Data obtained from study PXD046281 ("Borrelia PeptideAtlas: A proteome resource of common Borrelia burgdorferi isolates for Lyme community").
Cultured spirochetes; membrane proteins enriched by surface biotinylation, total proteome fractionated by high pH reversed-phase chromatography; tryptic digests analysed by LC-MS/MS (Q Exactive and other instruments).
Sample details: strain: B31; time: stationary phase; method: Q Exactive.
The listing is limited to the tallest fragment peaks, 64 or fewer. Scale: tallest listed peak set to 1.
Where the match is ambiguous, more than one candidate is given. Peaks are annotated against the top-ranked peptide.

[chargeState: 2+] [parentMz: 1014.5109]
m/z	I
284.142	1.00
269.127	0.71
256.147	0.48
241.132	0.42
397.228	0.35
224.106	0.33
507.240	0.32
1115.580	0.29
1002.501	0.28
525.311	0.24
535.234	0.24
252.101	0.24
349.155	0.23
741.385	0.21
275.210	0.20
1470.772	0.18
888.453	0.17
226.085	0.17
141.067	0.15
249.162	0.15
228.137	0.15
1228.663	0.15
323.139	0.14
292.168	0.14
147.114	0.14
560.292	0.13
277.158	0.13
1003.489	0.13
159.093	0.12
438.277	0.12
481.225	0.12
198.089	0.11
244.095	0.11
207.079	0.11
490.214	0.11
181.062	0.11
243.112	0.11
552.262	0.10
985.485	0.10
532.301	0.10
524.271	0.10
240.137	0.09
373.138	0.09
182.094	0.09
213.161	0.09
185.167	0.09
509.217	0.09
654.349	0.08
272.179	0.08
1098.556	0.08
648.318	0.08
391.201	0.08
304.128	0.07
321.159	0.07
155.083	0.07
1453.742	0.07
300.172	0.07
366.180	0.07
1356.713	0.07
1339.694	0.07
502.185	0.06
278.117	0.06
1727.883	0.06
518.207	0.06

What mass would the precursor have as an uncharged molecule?
Multiplying (m/z − 1.00728) by 2 gives a neutral mass of 2027.007 Da.

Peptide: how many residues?
Its length is 16 residues.

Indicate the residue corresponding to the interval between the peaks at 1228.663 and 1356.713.
Subtraction gives 128.050, which matches the residue mass of glutamine (Q) (128.059).

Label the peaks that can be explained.
147.114: y1
275.210: y2
349.155: int NFS
438.277: y3
525.311: y4
654.349: y5
741.385: y6
888.453: y7
985.485: y8-NH3
1002.501: y8
1003.489: y8 iso1
1098.556: y9-NH3
1115.580: y9
1228.663: y10
1339.694: y11-NH3
1356.713: y11
1453.742: y12-NH3
1470.772: y12
1727.883: y14

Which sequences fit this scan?
1. [Acetyl]-EEEKNQILNFSESYKK, probability 99%

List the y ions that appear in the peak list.
y1, y2, y3, y4, y5, y6, y7, y8, y9, y10, y11, y12 and y14.

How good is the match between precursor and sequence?
Theoretical m/z = 1014.4997, thus error = +11.1 ppm.